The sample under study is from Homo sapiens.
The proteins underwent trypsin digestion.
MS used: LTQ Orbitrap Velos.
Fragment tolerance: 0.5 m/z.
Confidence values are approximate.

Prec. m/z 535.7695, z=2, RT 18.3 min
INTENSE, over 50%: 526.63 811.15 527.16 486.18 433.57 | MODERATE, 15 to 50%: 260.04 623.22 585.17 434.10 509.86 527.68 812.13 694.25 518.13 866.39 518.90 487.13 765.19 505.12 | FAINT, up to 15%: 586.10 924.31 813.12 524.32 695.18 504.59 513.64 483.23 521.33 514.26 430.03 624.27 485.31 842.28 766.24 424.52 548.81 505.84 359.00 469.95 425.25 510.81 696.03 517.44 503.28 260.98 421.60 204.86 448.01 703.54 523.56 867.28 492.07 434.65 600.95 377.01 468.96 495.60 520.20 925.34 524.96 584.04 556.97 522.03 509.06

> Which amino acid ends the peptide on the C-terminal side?
Lysine, symbol K.

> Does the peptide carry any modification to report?
Nope.

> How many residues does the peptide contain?
Peptide length = 10 residues.

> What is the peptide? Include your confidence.
TCTAAHPELK
Conf.: very high

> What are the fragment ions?
260.04 [y2], 486.18 [y4], 623.22 [y5], 694.25 [y6], 765.19 [y7], 866.39 [y8], 433.57 [y8^2], 485.31 [y9^2], 204.86 [b2], 377.01 [b4], 448.01 [b5], 585.17 [b6], 811.15 [b8], 924.31 [b9], 359.00 [b4-H2O], 430.03 [b5-H2O], 526.63 [prec-H2O^2], 487.13 [y4 M+1], 586.10 [b6 M+1], 624.27 [y5 M+1], 695.18 [y6 M+1], 766.24 [y7 M+1], 812.13 [b8 M+1], 867.28 [y8 M+1], 925.34 [b9 M+1]